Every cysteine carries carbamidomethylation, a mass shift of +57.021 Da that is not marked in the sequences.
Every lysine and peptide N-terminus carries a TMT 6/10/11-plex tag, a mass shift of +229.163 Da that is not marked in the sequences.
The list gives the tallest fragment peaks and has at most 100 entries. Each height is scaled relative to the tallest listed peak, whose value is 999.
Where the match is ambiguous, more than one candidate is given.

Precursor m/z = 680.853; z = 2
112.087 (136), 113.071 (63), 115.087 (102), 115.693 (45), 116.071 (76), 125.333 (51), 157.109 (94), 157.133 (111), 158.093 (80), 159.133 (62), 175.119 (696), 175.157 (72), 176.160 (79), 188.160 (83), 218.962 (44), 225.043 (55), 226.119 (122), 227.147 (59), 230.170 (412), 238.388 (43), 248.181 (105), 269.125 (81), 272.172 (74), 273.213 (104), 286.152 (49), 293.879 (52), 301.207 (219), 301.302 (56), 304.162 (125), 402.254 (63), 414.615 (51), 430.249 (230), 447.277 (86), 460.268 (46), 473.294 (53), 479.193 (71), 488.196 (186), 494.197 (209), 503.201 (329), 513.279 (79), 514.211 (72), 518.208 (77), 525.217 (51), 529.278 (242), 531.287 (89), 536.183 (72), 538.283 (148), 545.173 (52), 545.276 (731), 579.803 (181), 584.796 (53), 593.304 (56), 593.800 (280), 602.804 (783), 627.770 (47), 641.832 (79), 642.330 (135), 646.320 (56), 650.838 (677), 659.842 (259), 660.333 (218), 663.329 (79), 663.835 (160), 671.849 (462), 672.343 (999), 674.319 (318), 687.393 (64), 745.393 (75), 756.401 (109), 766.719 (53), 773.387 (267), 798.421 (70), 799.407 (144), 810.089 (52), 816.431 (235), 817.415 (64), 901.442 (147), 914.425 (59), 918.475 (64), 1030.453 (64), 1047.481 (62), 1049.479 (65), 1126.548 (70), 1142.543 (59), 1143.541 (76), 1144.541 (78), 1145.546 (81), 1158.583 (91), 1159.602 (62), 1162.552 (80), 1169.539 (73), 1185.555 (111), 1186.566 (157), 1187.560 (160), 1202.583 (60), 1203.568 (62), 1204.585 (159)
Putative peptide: AEDEVQRER
Conf.: very high
Other candidates: none close
Formula: C52[13C]4H94N17[15N]O21 | Explained intensity: 46% | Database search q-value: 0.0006 | Source protein: Heat shock 70 kDa protein 1A (HSPA1A, P0DMV8) | Residues: 527-535 | Protein's organism: Homo sapiens | Observed mass: 1359.691 Da
Assignments: R-NH3 immonium = 112.087, y_1-H2O+ = 157.109, y_1-NH3+ = 158.093, y_1+ = 175.119, tag ion = 230.170, a_1+ = 273.213, y_2-H2O+ = 286.152, b_1+ = 301.207, y_2+ = 304.162, a_2+ = 402.254, b_2+ = 430.249, y_3+ = 460.268, int EVQR = 513.279, b_7++ = 529.278, b_3+ = 545.276, b_8-H2O++ = 584.796, b_8++ = 593.800, a_4+ = 646.320, p-H2O++ = 671.849, p-NH3++ = 672.343, b_4+ = 674.319, y_5+ = 687.393, a_5+ = 745.393, b_5+ = 773.387, y_6-H2O+ = 798.421, y_6-NH3+ = 799.407, y_6+ = 816.431, b_6+ = 901.442, y_7-NH3+ = 914.425

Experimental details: Peptides were generated by digestion with trypsin.